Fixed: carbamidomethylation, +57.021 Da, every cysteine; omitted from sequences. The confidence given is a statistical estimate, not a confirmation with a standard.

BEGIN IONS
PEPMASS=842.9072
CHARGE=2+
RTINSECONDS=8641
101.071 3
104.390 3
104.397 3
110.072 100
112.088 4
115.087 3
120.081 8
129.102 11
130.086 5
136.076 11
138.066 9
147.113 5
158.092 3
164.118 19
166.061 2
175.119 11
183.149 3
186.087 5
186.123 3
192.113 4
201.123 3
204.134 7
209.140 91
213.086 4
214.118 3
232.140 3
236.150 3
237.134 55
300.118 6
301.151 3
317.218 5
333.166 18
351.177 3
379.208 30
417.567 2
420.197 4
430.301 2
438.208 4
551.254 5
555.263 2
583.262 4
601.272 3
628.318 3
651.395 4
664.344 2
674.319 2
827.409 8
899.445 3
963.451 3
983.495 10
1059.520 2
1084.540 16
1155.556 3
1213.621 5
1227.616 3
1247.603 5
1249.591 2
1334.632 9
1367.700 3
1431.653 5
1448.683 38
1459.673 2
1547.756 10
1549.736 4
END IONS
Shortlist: {"HVNSYTGVYLGDFGR": 0.99}
PTMs: none | Elemental formula: C76H109N21O23 | Monoisotopic mass: 1683.8005 Da | Precursor mass error: -0.4 ppm | From protein: TonB-dependent vitamin B12 receptor (L490_4280, A0ABR4RIZ5) | Protein positions: 351-365 | Neutral mass: 1683.800 Da
Identified fragments:
y1	175.119
y2	232.140
y3	379.208
y5	551.254
y6	664.344
y7	827.409
y9	983.495
y10	1084.540
y11	1247.603
y12	1334.632
y13	1448.683
y14	1547.756
b2	237.134
b3	351.177
b4	438.208
b5	601.272
y1-NH3	158.092
y13-NH3	1431.653
b3-H2O	333.166
b4-H2O	420.197
b5-H2O	583.262
a2	209.140
internal-VN-CO	186.123
internal-VN	214.118
internal-VNS	301.151
immonium H	110.072
immonium R-NH3	112.088
immonium F	120.081
immonium Y	136.076

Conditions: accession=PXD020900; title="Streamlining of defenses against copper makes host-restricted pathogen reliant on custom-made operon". The sample was taken from Bordetella bronchiseptica. Sample conditions: material: cells; medium: Stainer-Scholte medium. Proteins were cut into peptides with trypsin. MS used: Q Exactive.